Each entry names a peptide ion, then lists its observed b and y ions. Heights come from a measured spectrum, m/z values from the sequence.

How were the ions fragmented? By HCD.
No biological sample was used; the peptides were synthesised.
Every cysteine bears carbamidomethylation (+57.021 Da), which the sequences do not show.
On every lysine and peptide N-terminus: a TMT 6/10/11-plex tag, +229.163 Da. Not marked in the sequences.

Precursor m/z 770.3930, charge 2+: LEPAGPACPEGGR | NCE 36
175.119	80	y1
232.140	20	y2
289.162	210	y3
343.254	350	b1
472.297	699	b2
515.257	120	y5
534.748	30	y11++
569.350	30	b3
640.387	110	b4
675.288	40	y6
697.408	140	b5
746.325	20	y7
843.378	110	y8
865.498	110	b7
900.399	130	y9
971.436	70	y10
1025.529	120	b8
1068.489	999	y11
1197.532	240	y12
1251.624	50	b10

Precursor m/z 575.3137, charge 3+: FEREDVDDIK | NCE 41
331.695	160	b3++
376.276	709	y1
377.239	160	b1
396.216	90	b4++
409.745	10	y5++
453.730	999	b5++
489.360	749	y2
503.264	50	b6++
506.281	280	b2
560.777	480	b7++
604.387	390	y3
609.830	50	y8++
618.291	679	b8++
662.382	20	b3
674.351	30	y9++
674.833	40	b9++
719.414	280	y4
791.425	20	b4
818.482	180	y5
906.452	100	b5
933.509	50	y6
1062.552	40	y7
1120.547	80	b7
1235.574	200	b8

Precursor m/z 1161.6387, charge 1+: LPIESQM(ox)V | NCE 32
265.122	80	y2
343.254	999	b1
393.180	20	y3
440.307	130	b2
480.212	30	y4
553.391	300	b3
609.255	10	y5
682.434	509	b4
769.466	220	b5
819.392	210	y7
897.524	300	b6
1044.560	40	b7

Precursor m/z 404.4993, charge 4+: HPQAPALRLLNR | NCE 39
175.119	330	y1
184.118	130	b1++
232.645	20	b2++
289.162	70	y2
296.674	190	b3++
318.207	30	y8+++
332.192	70	b4++
336.219	20	y5++
367.229	999	b1
380.719	10	b5++
392.761	50	y6++
402.246	90	y3
416.237	20	b6++
416.923	20	y11+++
428.280	130	y7++
464.282	30	b2
476.806	549	y8++
512.325	490	y9++
515.330	140	y4
576.354	290	y10++
592.340	20	b3
624.880	50	y11++
663.378	10	b4

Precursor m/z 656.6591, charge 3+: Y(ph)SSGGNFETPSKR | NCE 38
175.119	320	y1
266.692	20	y2++
310.208	10	y3++
358.734	320	y4++
409.258	999	y5++
473.200	160	b1
473.780	90	y6++
547.314	90	y7++
560.232	70	b2
619.409	10	y3
632.846	70	y9++
647.264	70	b3
661.357	140	y10++
704.285	90	b4
704.873	100	y11++
716.462	220	y4
748.389	180	y12++
761.307	130	b5
817.509	90	y5
875.350	370	b6
897.429	220	b12++
946.552	40	y6
1022.418	90	b7
1093.620	20	y7
1151.461	140	b8
1252.508	10	b9
1321.706	20	y10